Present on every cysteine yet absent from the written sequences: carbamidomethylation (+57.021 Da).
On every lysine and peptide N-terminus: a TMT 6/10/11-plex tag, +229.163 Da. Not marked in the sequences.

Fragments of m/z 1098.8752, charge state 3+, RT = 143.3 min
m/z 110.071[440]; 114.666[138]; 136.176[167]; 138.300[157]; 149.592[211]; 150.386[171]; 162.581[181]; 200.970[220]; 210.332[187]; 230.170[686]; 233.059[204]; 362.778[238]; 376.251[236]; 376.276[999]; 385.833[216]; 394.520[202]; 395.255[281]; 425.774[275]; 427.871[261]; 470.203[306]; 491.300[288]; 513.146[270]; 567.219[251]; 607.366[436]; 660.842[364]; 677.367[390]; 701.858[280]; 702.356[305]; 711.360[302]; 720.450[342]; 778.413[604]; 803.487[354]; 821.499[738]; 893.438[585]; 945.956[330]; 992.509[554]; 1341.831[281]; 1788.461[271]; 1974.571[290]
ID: YLTLTHSCNTPWADNWLVDTGEDK, probability 0.90
Mods: only the fixed ones; Explained intensity: 56%; Bond coverage: 9 of 23; Residues the ladder does not order: Y1-T3, H6-L17, G21-E22
Peaks accounted for: 376.276 (y1), 821.499 (b5), 230.170 (cleaved tag), 778.413 (y5), 893.438 (y6), 992.509 (y7), 110.071 (immonium H), 607.366 (b3), 677.367 (y4), 803.487 (b5-18), 720.450 (b4), 470.203 (internal PWAD), 702.356 (b10-18^2+ M+1), 491.300 (y2), 701.858 (b10-18^2+)

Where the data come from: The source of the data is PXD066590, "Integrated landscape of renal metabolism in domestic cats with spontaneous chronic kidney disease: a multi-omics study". In terms of species, the sample is from Felis catus. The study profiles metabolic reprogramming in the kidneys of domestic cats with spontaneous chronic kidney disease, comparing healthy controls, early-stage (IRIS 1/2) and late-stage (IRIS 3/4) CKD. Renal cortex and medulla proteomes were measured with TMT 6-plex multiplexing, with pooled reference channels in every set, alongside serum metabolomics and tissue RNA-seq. Protease: trypsin. The mass spectrometer was Orbitrap Fusion Lumos.